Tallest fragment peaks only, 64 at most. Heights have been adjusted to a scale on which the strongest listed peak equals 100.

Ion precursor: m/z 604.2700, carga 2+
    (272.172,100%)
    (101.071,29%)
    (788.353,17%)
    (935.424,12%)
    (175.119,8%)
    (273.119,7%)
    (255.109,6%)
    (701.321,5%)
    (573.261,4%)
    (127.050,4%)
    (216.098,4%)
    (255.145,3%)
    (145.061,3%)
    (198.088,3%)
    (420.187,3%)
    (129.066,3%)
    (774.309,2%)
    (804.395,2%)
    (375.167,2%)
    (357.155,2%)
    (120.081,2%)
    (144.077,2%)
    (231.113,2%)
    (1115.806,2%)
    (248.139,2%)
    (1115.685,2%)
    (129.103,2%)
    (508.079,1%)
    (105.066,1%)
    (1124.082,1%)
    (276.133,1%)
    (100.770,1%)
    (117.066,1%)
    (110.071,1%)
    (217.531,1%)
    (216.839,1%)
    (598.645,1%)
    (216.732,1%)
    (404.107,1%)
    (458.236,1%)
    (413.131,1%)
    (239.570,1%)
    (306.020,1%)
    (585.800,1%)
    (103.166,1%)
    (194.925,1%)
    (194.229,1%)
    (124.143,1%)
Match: GSQFSQDADPR
Match probability: 99%
Theoretical neutral mass: 1206.5265 Da
Precursor error: -0.9 ppm
Organism: Mycobacterium tuberculosis
Marked peaks: imm(Q) (101.071) | a2 (117.066) | imm(F) (120.081) | b2-H2O (127.050) | b2 (145.061) | y1 (175.119) | int. SQ-H2O (198.088) | int. SQ (216.098) | int. QF-CO (248.139) | b3-H2O (255.109) | y2-NH3 (255.145) | y2 (272.172) | b3 (273.119) | int. QF (276.133) | b4 (420.187) | y4 (458.236) | y5 (573.261) | y6 (701.321) | y7 (788.353) | y8 (935.424)

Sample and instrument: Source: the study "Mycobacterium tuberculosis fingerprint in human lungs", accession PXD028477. Organisms in this study: Homo sapiens and Mycobacterium tuberculosis H37Rv. Protease for the digest: trypsin. For these measurements the instrument was Q Exactive HF-X.